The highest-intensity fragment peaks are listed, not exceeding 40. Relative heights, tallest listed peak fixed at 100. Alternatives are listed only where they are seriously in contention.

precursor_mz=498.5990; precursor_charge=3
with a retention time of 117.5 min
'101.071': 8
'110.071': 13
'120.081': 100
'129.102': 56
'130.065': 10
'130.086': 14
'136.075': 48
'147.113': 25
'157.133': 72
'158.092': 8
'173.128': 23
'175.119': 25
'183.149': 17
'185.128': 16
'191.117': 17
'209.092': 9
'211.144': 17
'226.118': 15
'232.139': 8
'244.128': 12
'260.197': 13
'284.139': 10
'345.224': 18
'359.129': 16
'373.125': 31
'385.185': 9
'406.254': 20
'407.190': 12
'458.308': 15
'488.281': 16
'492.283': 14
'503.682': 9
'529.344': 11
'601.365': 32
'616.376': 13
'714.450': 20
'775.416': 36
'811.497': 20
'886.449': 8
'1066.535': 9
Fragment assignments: 147.11 [y1], 260.20 [y2], 492.28 [y4], 775.42 [y6], 1066.54 [y8], 185.13 [b2], 129.10 [y1-H2O], 130.09 [y1-NH3], 886.45 [y7-NH3], 157.13 [a2], 385.19 [internal-PWT], 407.19 [internal-DKY], 101.07 [imm(Q)], 136.08 [imm(Y)]
Best hit: AIDKYQPWTMIK - firm
Molecular formula: C70H108N16O18S
Monoisotopic mass: 1492.7748 Da
Explained intensity: 40%
Bond coverage: 6 of 11
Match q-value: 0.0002
Precursor neutral mass: 1492.775 Da
Residues the ladder does not order: A1-I2, D3-K4, Y5-Q6, P7-W8, T9-M10

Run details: Experimental condition: organism: microbial mat metagenome (Epsilon- and Gammaproteobacteria); material: filamentous microbial biofilm; setting: shallow-water marine gas vent, about 3 m depth; extract: total protein, Laemmli buffer and urea, in-gel trypsin digest; method: label-free nanoLC-MS/MS, C18, Q Exactive HF, data-dependent acquisition. The digesting enzyme was trypsin.